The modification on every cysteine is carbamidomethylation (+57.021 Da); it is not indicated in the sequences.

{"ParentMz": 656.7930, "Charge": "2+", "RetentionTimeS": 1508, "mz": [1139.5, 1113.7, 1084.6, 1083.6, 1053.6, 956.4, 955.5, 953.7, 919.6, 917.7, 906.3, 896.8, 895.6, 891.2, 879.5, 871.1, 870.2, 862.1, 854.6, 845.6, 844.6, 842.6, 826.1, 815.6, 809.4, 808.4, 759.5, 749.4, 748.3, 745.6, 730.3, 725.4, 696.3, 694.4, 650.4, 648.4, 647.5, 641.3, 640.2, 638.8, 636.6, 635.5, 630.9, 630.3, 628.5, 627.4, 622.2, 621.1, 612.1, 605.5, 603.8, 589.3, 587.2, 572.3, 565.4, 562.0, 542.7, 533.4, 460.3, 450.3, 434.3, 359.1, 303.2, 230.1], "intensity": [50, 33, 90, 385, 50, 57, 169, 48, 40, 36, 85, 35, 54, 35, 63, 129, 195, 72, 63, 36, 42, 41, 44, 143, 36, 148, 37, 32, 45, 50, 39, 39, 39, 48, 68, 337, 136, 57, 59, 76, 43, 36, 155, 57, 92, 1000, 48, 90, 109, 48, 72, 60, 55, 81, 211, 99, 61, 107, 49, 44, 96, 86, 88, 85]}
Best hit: TQQFNEMMQR (near certain)
Elemental formula: C53H85N17O18S2 | Precursor mass error: +1.1 ppm | Explained intensity: 27% | Measured neutral mass: 1311.571 Da | Residues the ladder does not order: T1-Q2, Q9-R10
Marked peaks:
303.2: y2
434.3: y3
565.4: y4
694.4: y5
808.4: y6
955.5: y7
1083.6: y8
230.1: b2
748.3: b6
879.5: b7
533.4: y8-H2O++
730.3: b6-H2O
809.4: y6 isotope
956.4: y7 isotope
1084.6: y8 isotope

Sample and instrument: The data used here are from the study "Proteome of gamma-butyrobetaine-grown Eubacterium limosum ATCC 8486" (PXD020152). The material is from Eubacterium limosum. The sample: strain: ATCC 8486; genome: CP019962.1; material: cells; treatment: gamma-butyrobetaine as growth substrate; dose: 50 mM; medium: defined anaerobic low salt medium. Protease: trypsin. Run on Orbitrap Fusion. Expect fragment mass errors of up to 0.5 m/z.